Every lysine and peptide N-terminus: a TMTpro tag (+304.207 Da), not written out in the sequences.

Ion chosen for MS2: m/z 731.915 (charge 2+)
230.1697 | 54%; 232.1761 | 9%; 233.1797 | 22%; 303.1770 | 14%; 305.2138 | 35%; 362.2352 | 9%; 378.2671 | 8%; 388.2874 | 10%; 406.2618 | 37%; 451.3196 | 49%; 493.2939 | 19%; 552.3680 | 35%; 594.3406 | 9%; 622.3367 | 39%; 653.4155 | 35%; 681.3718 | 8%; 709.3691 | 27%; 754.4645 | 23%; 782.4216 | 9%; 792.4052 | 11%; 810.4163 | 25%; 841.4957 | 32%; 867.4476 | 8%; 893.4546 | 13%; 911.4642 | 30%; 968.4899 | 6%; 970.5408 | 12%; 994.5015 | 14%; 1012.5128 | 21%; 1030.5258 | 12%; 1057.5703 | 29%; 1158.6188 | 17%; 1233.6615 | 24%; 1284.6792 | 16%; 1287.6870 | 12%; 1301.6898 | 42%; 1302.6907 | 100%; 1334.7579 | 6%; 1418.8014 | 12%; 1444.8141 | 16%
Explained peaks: 451.3196 y1 +K | 552.3680 y2 +T | 653.4155 y3 +T | 754.4645 y4 +T | 841.4957 y5 +S | 970.5408 y6 +E | 1057.5703 y7 +S | 406.2618 b1 +T | 493.2939 b2 +S | 622.3367 b3 +E | 709.3691 b4 +S | 810.4163 b5 +T | 911.4642 b6 +T | 1012.5128 b7 +T | 792.4052 b5-H2O | 893.4546 b6-H2O | 994.5015 b7-H2O | 378.2671 a1 | 594.3406 a3 | 681.3718 a4 | 782.4216 a5 | 305.2138 intact tag
Peptide: TSESTTTK
P(correct): 0.99
Mods: only the fixed ones
Chemical formula: C49[13C]14H109N11[15N]4O23
Bonds covered: 7 of 7
Protein: Erbin (Erbin, Q80TH2)
Organism: Mus musculus
Precursor neutral mass: 1461.815 Da
Residues the ladder does not order: none

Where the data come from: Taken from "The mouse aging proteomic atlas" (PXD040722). The biological source of the sample is Mus musculus. Experimental condition: strain: C57BL/6J; genotype: wild type; mixed in run: ages 6, 15, 24 and 30 months. Peptides were produced with trypsin as the protease. Analysis was carried out on Orbitrap Fusion Lumos.